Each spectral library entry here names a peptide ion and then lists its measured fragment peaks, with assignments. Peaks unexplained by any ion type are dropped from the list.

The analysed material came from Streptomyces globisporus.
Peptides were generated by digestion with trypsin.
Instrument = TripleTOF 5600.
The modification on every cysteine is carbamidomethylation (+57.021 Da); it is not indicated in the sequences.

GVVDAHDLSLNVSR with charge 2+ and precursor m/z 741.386
<peaks>
86.0960,"25" (immonium L/I)
110.0700,"41" (immonium H)
129.1000,"43" (a2)
157.0990,"42" (b2)
175.1180,"18" (y1)
314.1720,"68" (internal-VVD)
520.7720,"25" (y9^2)
556.3010,"21" (y10^2)
579.2950,"16" (b6)
613.8070,"18" (y11^2)
663.3370,"14" (y12^2)
675.3790,"36" (y6)
732.3720,"16" (precursor-H2O^2)
788.4680,"31" (y7)
807.4010,"15" (b8)
903.4880,"100" (y8)
1040.5520,"26" (y9)
1111.5830,"13" (y10)
1226.6169,"36" (y11)
</peaks>
Assignment confidence: confident

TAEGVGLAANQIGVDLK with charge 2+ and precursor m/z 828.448
<peaks>
72.0830,"31" (immonium V)
84.0800,"29" (immonium K-NH3)
86.0980,"58" (immonium L/I)
102.0550,"21" (immonium E)
130.0850,"22" (y1-NH3)
145.0990,"59" (a2)
147.1130,"44" (y1)
173.0940,"51" (b2)
260.1930,"28" (y2)
359.1500,"26" (b4)
497.2430,"20" (b6-H2O)
531.3100,"21" (y5)
610.3170,"27" (b7-H2O)
644.4050,"20" (y6)
886.5130,"32" (y8)
957.5280,"51" (y9)
1028.5740,"54" (y10)
1141.6591,"27" (y11)
1198.6620,"100" (y12)
1354.7760,"21" (y14)
</peaks>
Assignment confidence: confident

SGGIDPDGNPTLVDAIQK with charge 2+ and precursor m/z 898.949
<peaks>
70.0660,"19" (immonium P)
86.0980,"73" (immonium L/I)
147.1140,"21" (y1)
258.1450,"18" (y2-NH3)
275.1710,"20" (y2)
315.1690,"14" (b4)
384.1530,"59" (internal-PDGN)
388.2500,"14" (y3)
459.2950,"15" (y4)
526.2840,"15" (internal-PTLVD)
574.3110,"47" (y5)
673.3860,"42" (y6)
675.3590,"15" (y13-H2O^2)
684.3550,"31" (y13^2)
786.4610,"18" (y7)
796.3110,"19" (b9-NH3)
966.5480,"13" (y9-H2O)
984.5880,"99" (y9)
1155.6219,"22" (y11)
1367.7130,"100" (y13)
</peaks>
Assignment confidence: confident

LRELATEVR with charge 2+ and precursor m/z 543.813
<peaks>
253.1610,"30" (b2-NH3)
257.1570,"9" (y2-NH3)
270.1950,"10" (b2)
274.1900,"100" (y2)
382.2040,"6" (b3-NH3)
399.2330,"6" (b3)
495.2940,"6" (b4-NH3)
512.3140,"10" (b4)
575.3220,"14" (y5)
666.3890,"8" (b6-H2O)
684.3920,"11" (b6)
688.3920,"10" (y6)
785.4450,"20" (a7)
799.4200,"7" (y7-H2O)
813.4410,"100" (b7)
817.4400,"28" (y7)
912.5100,"12" (b8)
956.5270,"11" (y8-NH3)
</peaks>
Assignment confidence: confident